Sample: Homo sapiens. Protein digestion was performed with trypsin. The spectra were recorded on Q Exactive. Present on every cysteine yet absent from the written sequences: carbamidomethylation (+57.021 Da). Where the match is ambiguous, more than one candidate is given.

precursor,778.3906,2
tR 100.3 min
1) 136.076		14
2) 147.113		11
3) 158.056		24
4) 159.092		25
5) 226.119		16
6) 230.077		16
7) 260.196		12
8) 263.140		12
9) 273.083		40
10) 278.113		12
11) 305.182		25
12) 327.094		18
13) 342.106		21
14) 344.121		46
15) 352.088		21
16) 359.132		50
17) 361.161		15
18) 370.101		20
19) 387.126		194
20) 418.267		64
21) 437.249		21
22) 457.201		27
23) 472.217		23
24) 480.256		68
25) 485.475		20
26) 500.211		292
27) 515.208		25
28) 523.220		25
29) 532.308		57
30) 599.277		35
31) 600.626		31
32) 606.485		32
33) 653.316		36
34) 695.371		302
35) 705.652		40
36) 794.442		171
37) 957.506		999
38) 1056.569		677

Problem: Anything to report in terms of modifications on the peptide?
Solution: Yes, list carbamylation on the N-terminus.

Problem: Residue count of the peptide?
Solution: 13 residues long.

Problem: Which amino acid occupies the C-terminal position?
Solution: Lysine, K.

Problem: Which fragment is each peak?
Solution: 147.113 (y1); 305.182 (y3); 418.267 (y4); 532.308 (y5); 695.371 (y6); 794.442 (y7); 957.506 (y8); 1056.569 (y9); 158.056 (b1); 273.083 (b2); 387.126 (b3); 500.211 (b4); 599.277 (b5); 370.101 (b3-NH3); 359.132 (a3); 472.217 (a4); 230.077 (internal DN); 263.140 (internal VY); 278.113 (internal YN); 136.076 (imm(Y))

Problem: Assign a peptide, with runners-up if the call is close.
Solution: (carb)-NDNLVYVYNLGTK
Estimated confidence: probable, 90%

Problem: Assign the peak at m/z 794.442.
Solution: The ion y7 accounts for m/z 794.442: the last 7 residues (VYNLGTK), charge 1+.

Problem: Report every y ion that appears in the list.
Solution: y1, y3, y4, y5, y6, y7, y8 and y9.